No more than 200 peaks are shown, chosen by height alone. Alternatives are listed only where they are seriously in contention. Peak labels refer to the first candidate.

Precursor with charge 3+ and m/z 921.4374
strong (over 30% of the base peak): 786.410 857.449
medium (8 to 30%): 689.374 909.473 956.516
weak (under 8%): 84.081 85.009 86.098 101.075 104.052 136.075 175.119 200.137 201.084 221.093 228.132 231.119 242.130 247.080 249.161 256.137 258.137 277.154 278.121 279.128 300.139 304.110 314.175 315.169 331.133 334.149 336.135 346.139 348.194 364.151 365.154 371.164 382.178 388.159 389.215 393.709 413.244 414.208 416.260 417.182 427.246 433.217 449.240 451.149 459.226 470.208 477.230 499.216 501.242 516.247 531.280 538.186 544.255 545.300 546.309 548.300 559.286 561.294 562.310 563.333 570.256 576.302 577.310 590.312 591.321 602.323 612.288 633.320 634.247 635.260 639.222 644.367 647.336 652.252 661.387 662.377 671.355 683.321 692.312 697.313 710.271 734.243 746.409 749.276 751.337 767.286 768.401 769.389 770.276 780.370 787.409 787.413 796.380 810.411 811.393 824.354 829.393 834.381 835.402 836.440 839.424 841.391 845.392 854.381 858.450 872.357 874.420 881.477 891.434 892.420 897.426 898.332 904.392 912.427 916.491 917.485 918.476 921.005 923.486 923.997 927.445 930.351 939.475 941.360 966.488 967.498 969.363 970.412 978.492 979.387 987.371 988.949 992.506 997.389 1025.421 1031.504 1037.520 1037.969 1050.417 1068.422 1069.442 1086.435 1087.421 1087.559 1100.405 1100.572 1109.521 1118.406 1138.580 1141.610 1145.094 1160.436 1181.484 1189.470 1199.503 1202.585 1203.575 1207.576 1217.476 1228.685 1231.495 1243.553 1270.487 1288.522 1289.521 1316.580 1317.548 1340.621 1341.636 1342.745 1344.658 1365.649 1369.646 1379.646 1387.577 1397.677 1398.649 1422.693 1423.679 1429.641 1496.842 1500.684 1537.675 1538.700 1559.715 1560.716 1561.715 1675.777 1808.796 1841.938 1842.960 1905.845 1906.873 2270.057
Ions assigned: imm(L/I) 86.098; imm(M) 104.052; imm(Y) 136.075; y1 175.119; internal-GY 221.093; a2 249.161; b2 277.154; internal-YAE-H2O 346.139; b3 348.194; internal-YAE 364.151; internal-YAE iso1 365.154; y8++ 393.709; y4 416.260; internal-DMVA 417.182; a4 449.240; internal-DGYD 451.149; b4-H2O 459.226; b4 477.230; internal-PSGEGA 499.216; y5 545.300; b5 590.312; y6 602.323; a6 661.387; y7-H2O 671.355; y13++ 683.321; b6 689.374; b7 746.409; y8-H2O 768.401; y8-NH3 769.389; y8 786.410; y8 iso1 787.409; y8 iso1 787.413; y25+++ 829.393; y9-H2O 839.424; y17-H2O++ 854.381; y9 857.449; y9 iso1 858.450; a8 881.477; b8 909.473; y10-NH3 939.475; y10 956.516; b9 966.488; b9 iso1 967.498; b10 1037.520; y11 1087.559; b11 1138.580; y12 1202.585; b12-H2O 1207.576; y25++ 1243.553; y26-NH3++ 1316.580; b13 1340.621; y13 1365.649; b14-H2O 1379.646; b14 1397.677; y14 1422.693; y15 1537.675; b15 1560.716; b15 iso1 1561.715; b16 1675.777; b18 1905.845
Peptide candidates: {"IYAEIVGYGATSDGYDMVAPSGEGAIR": 0.99}
Modifications: none | Molecular formula: C121H184N30O42S | Explained intensity: 74% | Bond coverage: 22 of 26 | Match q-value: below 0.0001 | Precursor neutral mass: 2761.290 Da | Stretches of unproven order: I1-Y2, P20-S21, G24-I26

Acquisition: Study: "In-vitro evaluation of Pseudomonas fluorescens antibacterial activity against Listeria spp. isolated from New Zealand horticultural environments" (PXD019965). The biological material was derived from Pseudomonas fluorescens. The sample: material: cells; medium: BHI broth; time: 24 h growth; extract: whole-cell lysate, tryptic digest. Proteins were subjected to digestion with trypsin. Instrument: TripleTOF 6600.